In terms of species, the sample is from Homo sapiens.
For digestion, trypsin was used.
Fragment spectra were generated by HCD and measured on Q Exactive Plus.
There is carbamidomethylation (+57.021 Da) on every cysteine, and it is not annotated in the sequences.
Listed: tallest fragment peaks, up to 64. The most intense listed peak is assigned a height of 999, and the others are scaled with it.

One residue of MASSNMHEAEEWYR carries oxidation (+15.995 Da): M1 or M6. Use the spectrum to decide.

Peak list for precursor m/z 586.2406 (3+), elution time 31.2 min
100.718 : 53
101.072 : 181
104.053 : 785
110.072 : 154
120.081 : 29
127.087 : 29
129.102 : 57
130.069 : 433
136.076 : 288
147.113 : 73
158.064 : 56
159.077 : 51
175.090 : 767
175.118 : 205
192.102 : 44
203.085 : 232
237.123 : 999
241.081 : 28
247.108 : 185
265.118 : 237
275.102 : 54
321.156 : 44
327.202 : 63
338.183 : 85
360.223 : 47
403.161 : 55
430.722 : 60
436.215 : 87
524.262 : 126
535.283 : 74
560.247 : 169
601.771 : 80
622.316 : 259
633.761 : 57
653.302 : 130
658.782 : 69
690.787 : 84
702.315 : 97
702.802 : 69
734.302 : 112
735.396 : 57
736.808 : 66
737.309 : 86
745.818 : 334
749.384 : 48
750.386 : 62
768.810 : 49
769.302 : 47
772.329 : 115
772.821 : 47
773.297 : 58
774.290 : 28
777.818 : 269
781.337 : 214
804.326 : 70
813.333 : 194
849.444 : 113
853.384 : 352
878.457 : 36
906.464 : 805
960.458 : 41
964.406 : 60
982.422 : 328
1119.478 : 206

The position is M6, as in MASSNM(+15.99)HEAEEWYR. When tested against b2 at 203.085, y12++ at 777.818 and y13++ at 813.333, the placement at M6 holds and the placement at M1 does not.

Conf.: 99%
Fragment ions: 104.053 is imm M; 110.072 is imm H; 136.076 is imm Y; 159.077 is internal AS; 175.090 is a2; 175.118 is y1; 203.085 is b2; 321.156 is y2-NH3; 338.183 is y2; 524.262 is y3; 560.247 is y8++; 633.761 is y9++; 653.302 is y4; 658.782 is y10-CH4SO++; 690.787 is y10++; 734.302 is y11++; 745.818 is y12-CH4SO++; 768.810 is y12-H2O++; 769.302 is y12-NH3++; 777.818 is y12++; 781.337 is y13-CH4SO++; 804.326 is y13-H2O++; 813.333 is y13++; 853.384 is y6; 964.406 is y7-H2O; 982.422 is y7; 1119.478 is y8